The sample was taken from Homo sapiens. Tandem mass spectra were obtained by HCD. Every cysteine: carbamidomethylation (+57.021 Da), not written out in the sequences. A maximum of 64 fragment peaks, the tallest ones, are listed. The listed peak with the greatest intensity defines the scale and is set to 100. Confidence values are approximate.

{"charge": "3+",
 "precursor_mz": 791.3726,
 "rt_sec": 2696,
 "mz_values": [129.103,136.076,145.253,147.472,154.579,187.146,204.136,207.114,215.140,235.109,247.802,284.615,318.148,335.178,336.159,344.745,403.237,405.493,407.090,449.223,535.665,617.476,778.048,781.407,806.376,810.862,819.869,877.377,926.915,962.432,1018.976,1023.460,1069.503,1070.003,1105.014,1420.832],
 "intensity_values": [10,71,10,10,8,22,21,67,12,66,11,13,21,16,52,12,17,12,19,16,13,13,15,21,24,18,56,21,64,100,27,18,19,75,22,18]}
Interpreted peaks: y2 = 204.136; y3 = 335.178; y4 = 449.223; y7 = 806.376; y14^2+ = 819.869; y15^2+ = 877.377; y16^2+ = 926.915; y18^2+ = 1018.976; y19^2+ = 1069.503; y20^2+ = 1105.014; b2 = 235.109; b3 = 336.159; b17^2+ = 962.432; y1-H2O = 129.103; y14-H2O^2+ = 810.862; b3-H2O = 318.148; a2 = 207.114; int(TL-CO) = 187.146; int(TL) = 215.140; immonium Y = 136.076
Rank 1: YATLAVDTKEEESEDIENMGK
Reliability: confident, 99%
Could also be: -
PTMs: none
Chemical formula: C99H158N24O41S
Calculated monoisotopic mass: 2371.0737 Da
Precursor error: +9.4 ppm
Species: Homo sapiens
Measured neutral mass: 2371.096 Da
Order not fixed by the main ion series: L4-A5, T8-E14, D15-E17, G20-K21